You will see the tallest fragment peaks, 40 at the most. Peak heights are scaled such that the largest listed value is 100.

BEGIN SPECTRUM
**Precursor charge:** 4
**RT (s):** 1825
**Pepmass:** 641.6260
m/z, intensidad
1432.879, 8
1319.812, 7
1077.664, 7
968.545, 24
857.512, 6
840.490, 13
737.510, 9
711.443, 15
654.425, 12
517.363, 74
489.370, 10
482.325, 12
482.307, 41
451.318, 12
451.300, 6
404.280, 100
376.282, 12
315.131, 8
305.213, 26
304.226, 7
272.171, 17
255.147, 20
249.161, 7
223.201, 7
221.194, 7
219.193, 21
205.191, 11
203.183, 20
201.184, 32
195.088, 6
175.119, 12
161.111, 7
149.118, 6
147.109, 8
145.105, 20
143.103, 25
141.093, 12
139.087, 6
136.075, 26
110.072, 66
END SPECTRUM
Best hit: [iTRAQ8plex]-VLHGEQYLELYK[iTRAQ8plex]PLPR
Match probability: 0.99
Not ruled out: nothing close
Modified residues: an iTRAQ 8-plex tag on the N-terminus and an iTRAQ 8-plex tag on K12
Calculated monoisotopic mass: 2562.4784 Da
Precursor mass error: -1.3 ppm
Matched intensity: 66%
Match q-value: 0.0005
From protein: Hydroxysteroid 17-beta dehydrogenase 4 (HSD17B4, A0ABI7YI61)
Position in protein: 433-448
Neutral mass: 2562.475 Da
Order not fixed by the main ion series: L8-L10, Y11-K12, P13-L14
Assigned peaks:
404.280 → b_1
517.363 → b_2
110.072 → imm. H
482.307 → y_4
136.075 → imm. Y
305.213 → tag ion
968.545 → b_6
255.147 → y_2-NH3
272.171 → y_2
711.443 → b_4
840.490 → b_5
654.425 → b_3
376.282 → a_1
175.119 → y_1
489.370 → a_2
1432.879 → y_9
315.131 → internal-GEQ
1077.664 → y_6
195.088 → internal-HG

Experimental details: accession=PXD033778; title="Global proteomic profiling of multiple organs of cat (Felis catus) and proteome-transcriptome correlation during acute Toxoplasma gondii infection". Taxon: Felis catus. Conditions of this sample: time: 7 days post-infection. The protease used was trypsin. The instrument was TripleTOF 5600.